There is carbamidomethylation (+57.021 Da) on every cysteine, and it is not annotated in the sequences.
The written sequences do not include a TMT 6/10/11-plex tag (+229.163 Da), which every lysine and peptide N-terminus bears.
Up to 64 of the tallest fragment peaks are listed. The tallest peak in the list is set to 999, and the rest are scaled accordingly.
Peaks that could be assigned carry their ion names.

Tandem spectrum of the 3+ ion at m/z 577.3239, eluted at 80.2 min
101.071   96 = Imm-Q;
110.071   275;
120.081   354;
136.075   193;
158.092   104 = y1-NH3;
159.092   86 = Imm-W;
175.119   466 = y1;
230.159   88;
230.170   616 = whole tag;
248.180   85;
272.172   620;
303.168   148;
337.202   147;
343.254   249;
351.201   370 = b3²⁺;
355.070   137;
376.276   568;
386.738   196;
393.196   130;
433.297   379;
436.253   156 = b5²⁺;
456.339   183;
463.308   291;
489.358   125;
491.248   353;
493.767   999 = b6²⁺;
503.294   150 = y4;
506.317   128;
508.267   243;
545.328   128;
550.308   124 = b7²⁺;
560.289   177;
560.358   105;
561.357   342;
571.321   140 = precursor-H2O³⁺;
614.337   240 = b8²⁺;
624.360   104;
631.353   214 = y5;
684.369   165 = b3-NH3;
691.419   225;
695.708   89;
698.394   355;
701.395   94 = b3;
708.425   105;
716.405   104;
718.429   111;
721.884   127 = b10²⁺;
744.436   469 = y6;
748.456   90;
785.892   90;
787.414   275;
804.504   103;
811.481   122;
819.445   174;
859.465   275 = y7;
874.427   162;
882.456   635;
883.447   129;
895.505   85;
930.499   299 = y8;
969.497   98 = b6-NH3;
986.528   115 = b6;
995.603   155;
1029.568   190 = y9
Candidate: RWEVADLQSQLR
P(correct): 0.99
Intensity explained: 39%
Measured neutral mass: 1728.950 Da
Order not shown by the fragments: R1-E3, S9-Q10

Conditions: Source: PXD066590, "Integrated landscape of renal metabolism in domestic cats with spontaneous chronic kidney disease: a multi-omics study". The origin of the sample is Felis catus. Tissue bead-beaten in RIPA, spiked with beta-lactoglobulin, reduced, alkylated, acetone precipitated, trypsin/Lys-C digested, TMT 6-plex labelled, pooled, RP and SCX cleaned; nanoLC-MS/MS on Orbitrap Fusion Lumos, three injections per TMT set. Sample details: material: kidney medulla. For digestion, trypsin was used. Instrument = Orbitrap Fusion Lumos.